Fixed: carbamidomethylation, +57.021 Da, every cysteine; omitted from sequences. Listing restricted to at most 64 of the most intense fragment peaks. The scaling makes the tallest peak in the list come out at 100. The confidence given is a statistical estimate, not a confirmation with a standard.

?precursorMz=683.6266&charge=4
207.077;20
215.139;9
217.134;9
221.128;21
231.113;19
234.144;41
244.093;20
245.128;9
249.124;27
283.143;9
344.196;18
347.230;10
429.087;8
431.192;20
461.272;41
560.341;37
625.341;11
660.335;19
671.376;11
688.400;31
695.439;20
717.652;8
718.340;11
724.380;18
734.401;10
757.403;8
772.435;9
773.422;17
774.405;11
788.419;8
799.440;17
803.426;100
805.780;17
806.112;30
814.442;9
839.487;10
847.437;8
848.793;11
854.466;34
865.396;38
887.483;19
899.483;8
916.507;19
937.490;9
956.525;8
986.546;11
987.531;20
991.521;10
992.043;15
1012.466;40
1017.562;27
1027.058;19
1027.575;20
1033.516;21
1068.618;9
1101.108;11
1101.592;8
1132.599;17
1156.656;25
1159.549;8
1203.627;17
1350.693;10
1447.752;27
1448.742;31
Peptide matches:
1. GLFTLFAGHLVKPFADTLN(deam)QVNISK [0.95]
Mass error: +1.0 ppm; Intensity explained: 54%; Bond coverage: 15 of 24; Protein: HEAT repeat-containing protein 1 (HEATR1, Q9H583); Position in protein: 1949-1973; Measured neutral mass: 2730.477 Da; Order not fixed by the main ion series: G1-L2, F3-F6, A7-V11, S24-K25
Fragment annotation: 215.139 -> internal TL, 217.134 -> internal PF-CO, 221.128 -> internal FT-CO, 231.113 -> internal FT-H2O, 234.144 -> y2, 244.093 -> internal N(deam)Q, 245.128 -> internal PF, 249.124 -> internal FT, 347.230 -> y3, 431.192 -> internal PFAD, 461.272 -> y4, 560.341 -> y5, 671.376 -> y6-NH3, 688.400 -> y6, 724.380 -> y13²⁺, 788.419 -> y14²⁺, 803.426 -> y7, 854.466 -> y23³⁺, 899.483 -> y8-NH3, 916.507 -> y8, 956.525 -> b18-NH3²⁺, 1017.562 -> y9, 1027.058 -> y19²⁺, 1132.599 -> y10, 1156.656 -> b11, 1203.627 -> y11, 1350.693 -> y12, 1447.752 -> y13

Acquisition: Derived from Homo sapiens. Sample details: strain: U2OS; treatment: hydroxyurea; time: 2 h; extract: His10-SUMO-2 conjugate purification (denaturing). Protease for the digest: trypsin. Peptide fragmentation: HCD.